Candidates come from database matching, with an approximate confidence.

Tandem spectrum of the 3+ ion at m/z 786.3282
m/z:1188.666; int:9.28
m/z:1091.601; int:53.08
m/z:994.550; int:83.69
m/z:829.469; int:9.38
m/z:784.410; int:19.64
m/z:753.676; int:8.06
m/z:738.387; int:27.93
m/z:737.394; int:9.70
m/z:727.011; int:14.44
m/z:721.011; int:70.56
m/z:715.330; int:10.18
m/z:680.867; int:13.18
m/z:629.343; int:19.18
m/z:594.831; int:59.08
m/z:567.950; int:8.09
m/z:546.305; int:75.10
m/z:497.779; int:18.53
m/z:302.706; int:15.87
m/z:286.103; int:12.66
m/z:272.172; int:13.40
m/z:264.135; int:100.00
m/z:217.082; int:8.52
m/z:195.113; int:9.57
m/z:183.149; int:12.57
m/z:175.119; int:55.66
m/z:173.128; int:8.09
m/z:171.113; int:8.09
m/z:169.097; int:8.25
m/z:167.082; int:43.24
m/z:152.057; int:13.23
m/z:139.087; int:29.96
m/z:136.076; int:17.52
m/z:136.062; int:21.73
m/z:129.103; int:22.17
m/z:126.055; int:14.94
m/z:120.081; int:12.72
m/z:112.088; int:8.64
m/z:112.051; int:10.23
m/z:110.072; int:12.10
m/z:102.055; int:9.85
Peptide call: VGGMDNRS[Phospho]EES[Phospho]ILGEEYRR
How sure: toss-up, 45%
Next best: VGGMDNRS[Phospho]EESILGEEY[Phospho]RR (long shot, 5%); VGGMDNRSEES[Phospho]ILGEEY[Phospho]RR (long shot, 5%); other (toss-up, 45%)
Observed mass: 2355.963 Da
Fragment matches (top candidate): 175.12 [y1]; 139.09 [b2-H2O]; 129.10 [a2]; 753.68 [precursor-H3PO4³⁺]; 102.06 [E immonium]; 112.09 [R-NH3 immonium]; 136.08 [Y immonium]

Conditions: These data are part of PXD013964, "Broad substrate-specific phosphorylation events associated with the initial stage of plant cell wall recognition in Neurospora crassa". This sample is of Neurospora crassa origin. Conditions of this sample: strain: FGSC 2489; genotype: wild type; medium: Vogel's salts, pre-grown on 2% sucrose; treatment: D-galacturonic acid + L-rhamnose; dose: 1 mM each; time: 2 minute; extract: IMAC phosphopeptide enrichment. Enzyme: trypsin. Measured on Q Exactive.